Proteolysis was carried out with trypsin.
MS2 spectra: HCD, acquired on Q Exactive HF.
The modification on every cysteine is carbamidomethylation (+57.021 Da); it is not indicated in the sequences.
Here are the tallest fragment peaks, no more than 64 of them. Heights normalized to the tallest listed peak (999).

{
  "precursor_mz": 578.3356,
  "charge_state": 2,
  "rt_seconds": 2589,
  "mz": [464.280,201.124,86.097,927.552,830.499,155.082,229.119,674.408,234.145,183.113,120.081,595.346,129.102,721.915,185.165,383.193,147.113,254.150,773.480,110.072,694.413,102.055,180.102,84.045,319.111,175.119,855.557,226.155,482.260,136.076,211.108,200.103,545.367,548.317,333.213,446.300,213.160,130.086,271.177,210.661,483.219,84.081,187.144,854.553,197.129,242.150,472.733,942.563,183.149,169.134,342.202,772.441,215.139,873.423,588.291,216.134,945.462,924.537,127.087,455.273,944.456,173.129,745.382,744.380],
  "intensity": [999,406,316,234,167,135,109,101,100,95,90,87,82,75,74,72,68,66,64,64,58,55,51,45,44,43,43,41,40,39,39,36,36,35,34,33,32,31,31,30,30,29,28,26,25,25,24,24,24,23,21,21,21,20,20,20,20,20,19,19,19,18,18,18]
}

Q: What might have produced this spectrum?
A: EVPGVEVLVSK (almost certain)

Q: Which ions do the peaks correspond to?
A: 84.05 = imm(E-18), 84.08 = imm(K-17), 86.10 = imm(L/I), 102.06 = a1, 127.09 = int(PG-28), 129.10 = y1-18, 130.09 = y1-17, 147.11 = y1, 155.08 = int(PG), 169.13 = int(VP-28), 185.17 = int(VL-28), 197.13 = int(VP), 201.12 = a2, 211.11 = b2-18, 213.16 = int(VL), 216.13 = y2-18, 229.12 = b2, 234.15 = y2, 254.15 = int(VPG), 333.21 = y3, 342.20 = int(EVL), 383.19 = b4, 446.30 = y4, 455.27 = y9-18^2, 464.28 = y9^2, 482.26 = b5, 545.37 = y5, 595.35 = int(PGVEVL), 674.41 = y6, 773.48 = y7, 830.50 = y8, 927.55 = y9

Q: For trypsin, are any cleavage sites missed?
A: Missed sites: 0.

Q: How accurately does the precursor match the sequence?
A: Theoretical m/z 578.3346; mass error +1.7 ppm.